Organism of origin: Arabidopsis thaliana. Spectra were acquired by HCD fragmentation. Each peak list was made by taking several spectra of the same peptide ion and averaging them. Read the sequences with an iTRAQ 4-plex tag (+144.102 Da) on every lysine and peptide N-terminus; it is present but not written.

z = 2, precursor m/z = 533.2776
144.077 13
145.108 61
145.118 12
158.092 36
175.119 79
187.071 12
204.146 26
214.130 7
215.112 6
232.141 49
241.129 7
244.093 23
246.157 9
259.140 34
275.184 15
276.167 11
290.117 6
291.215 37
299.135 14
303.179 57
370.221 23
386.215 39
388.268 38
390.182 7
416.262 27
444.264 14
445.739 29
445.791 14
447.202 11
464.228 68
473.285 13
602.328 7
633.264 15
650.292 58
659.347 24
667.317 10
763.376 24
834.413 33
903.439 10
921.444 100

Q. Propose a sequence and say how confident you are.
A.
#1 SAIGEGMTR, 99%

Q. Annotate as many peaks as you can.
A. 145.108 intact tag, 158.092 y1-NH3, 175.119 y1, 187.071 internal-GE, 204.146 a1, 232.141 b1, 244.093 internal-GEG, 259.140 y2-NH3, 275.184 a2, 276.167 y2, 290.117 internal-GMT, 303.179 b2, 388.268 a3, 390.182 y3-NH3, 416.262 b3, 447.202 y4-NH3, 464.228 y4, 473.285 b4, 602.328 b5, 633.264 y6-NH3, 650.292 y6, 659.347 b6, 763.376 y7, 834.413 y8

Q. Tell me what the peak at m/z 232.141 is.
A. The annotation at m/z 232.141 is b1, which stands for the first residue (S), charge 1+.

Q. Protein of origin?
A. V-type proton ATPase subunit B2 (VHA-B2, Q9SZN1), residues 381 to 389 (shared; other genes: 2).